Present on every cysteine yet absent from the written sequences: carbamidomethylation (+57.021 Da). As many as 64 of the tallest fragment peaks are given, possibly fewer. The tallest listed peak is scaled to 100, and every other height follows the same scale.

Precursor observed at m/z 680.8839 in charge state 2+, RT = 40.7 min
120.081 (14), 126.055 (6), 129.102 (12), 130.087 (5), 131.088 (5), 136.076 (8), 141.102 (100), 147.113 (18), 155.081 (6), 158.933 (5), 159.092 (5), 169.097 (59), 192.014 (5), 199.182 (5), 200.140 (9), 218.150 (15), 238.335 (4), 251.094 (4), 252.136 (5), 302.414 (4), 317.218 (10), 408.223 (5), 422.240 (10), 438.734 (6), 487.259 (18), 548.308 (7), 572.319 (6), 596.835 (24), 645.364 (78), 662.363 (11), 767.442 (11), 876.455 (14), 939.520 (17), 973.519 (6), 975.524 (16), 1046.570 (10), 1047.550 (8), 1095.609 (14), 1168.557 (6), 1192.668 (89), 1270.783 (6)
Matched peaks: 147.113 -> y1 +K | 218.150 -> y2 +A | 317.218 -> y3 +V | 767.442 -> y7 | 939.520 -> y9 +TA | 1095.609 -> y11 +GV | 548.308 -> y11^2 | 1192.668 -> y12 +P | 596.835 -> y12^2 | 645.364 -> y13^2 +P | 169.097 -> b2 +AP | 422.240 -> b5 +PGV | 572.319 -> b12^2 | 129.102 -> y1-H2O | 130.087 -> y1-NH3 | 200.140 -> y2-H2O | 141.102 -> a2 | 155.081 -> int. PG | 252.136 -> int. PPG
Candidate peptides:
  APPGVTAHVVDVAK	99%
Formula: C61H101N17O18
Calculated monoisotopic mass: 1359.7510 Da
Precursor error: +1.6 ppm
Intensity explained: 75%
Backbone bonds with an ion: 8 of 13
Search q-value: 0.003
Protein's organism: Escherichia coli
Precursor neutral mass: 1359.753 Da

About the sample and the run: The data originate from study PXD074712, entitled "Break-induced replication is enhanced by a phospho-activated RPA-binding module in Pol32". The study's record names Escherichia coli and Saccharomyces cerevisiae. Digestion: trypsin. Note that the data were acquired on Orbitrap Exploris 480 with HCD fragmentation.